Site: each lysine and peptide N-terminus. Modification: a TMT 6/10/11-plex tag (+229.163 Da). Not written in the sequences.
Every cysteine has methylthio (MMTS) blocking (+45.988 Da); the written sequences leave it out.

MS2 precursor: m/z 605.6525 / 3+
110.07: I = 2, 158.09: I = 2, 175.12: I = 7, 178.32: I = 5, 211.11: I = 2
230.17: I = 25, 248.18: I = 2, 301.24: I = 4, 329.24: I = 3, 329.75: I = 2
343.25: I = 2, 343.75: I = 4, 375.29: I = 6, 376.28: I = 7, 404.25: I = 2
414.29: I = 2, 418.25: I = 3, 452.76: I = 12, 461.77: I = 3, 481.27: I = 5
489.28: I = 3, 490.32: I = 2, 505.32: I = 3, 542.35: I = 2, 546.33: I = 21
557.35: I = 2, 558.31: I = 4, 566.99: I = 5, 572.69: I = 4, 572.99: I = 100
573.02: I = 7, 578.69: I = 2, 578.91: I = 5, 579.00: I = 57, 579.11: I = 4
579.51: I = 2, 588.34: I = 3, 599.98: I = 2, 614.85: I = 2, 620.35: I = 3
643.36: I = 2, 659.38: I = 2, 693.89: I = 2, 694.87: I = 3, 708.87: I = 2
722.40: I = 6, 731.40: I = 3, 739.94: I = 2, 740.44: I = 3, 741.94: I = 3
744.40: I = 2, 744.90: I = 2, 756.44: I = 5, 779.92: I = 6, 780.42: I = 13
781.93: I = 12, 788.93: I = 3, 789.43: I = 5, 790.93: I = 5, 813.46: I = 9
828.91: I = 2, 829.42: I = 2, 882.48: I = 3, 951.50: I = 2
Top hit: VKCS[Phospho]GPGLGTGVR
P(correct): 99%
Mods: phosphorylation on S4 | Elemental formula: C68[13C]8H134N19[15N]2O23PS2 | Calculated monoisotopic mass: 1813.9350 Da | Precursor mass error: +0.4 ppm | Source protein: Filamin-C (Flnc, Q8VHX6) | Location: 1447-1459 | Organism: Mus musculus | Neutral mass: 1813.936 Da | Residues the ladder does not order: G7-L8, G9-V12
Peak labels: y1-NH3 (158.09); y1 (175.12); whole tag (230.17); a1 (301.24); b1 (329.24); b2(2+) (343.75); b3(2+) (418.25); b4-H3PO4(2+) (452.76); b5-H3PO4(2+) (481.27); y5 (489.28); b7-H3PO4(2+) (558.31); precursor-H3PO4(3+) (572.99); b8-H3PO4(2+) (614.85); b9-H3PO4(2+) (643.36); y7 (659.38); b10-H3PO4(2+) (693.89); y12-H3PO4(2+) (694.87); b11-H3PO4(2+) (722.40); y8 (756.44); y9 (813.46); y10-H3PO4 (882.48)

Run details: Source organism: Mus musculus. Recorded for this sample: strain: C57BL/6J; material: quadriceps muscle; extract: TiO2 phosphopeptide enrichment (acetyl-lysine flow-through); sex: male; mixed groups: young, aged, aged + Corylin, pooled reference. Enzyme: trypsin. The peptides were measured on Orbitrap Fusion Lumos.